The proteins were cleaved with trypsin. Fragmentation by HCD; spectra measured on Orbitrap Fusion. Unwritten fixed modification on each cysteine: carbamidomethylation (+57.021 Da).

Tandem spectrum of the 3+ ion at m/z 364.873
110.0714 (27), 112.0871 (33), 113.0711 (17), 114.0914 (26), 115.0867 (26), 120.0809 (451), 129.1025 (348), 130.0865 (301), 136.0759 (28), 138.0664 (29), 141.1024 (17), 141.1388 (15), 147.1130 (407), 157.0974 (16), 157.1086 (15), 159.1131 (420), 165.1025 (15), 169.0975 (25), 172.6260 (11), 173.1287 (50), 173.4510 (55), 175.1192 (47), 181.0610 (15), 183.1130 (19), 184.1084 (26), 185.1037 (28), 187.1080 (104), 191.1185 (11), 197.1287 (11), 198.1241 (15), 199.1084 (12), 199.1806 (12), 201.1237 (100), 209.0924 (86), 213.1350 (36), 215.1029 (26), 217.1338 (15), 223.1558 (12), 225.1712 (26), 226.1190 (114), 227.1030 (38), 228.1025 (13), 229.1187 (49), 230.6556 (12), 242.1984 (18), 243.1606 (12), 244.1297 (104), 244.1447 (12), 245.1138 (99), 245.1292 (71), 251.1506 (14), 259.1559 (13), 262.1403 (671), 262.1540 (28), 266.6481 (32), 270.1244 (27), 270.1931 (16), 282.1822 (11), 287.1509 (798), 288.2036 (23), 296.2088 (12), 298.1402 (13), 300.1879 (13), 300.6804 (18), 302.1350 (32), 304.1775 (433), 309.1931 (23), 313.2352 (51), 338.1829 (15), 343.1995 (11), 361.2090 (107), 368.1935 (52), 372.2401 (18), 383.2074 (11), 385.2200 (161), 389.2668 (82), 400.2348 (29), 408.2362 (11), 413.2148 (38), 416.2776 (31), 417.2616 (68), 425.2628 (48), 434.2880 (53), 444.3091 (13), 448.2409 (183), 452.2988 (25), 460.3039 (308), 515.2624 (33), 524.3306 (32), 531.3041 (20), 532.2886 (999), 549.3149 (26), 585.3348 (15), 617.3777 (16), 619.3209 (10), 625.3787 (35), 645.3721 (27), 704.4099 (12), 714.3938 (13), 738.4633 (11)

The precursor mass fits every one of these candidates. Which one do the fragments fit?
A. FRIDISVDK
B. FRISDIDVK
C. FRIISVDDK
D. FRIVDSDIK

A. For the b and y ions, the match counts are 9 for A, 5 for B, 6 for C and 3 for D.

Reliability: 99%
Peak annotations: y1 = 147.1130; y2 = 262.1403; y3 = 361.2090; y4 = 448.2409; b2 = 304.1775; b3 = 417.2616; b4 = 532.2886; b4^2 = 266.6481; b5 = 645.3721; y1-18 = 129.1025; y1-17 = 130.0865; y2-18 = 244.1297; y2-17 = 245.1138; y3-18 = 343.1995; b2-17 = 287.1509; b3-17 = 400.2348; b4-17 = 515.2624; b6-18 = 714.3938; a3 = 389.2668; a5 = 617.3777; internal-SV-28 = 159.1131; internal-SV-18 = 169.0975; internal-IS-28 = 173.1287; internal-IS-18 = 183.1130; internal-SV = 187.1080; internal-IS = 201.1237; internal-VD = 215.1029; internal-ID = 229.1187; internal-RI-28 = 242.1984; internal-RI = 270.1931; internal-SVD = 302.1350; internal-RID = 385.2200; R-17 immonium = 112.0871; F immonium = 120.0809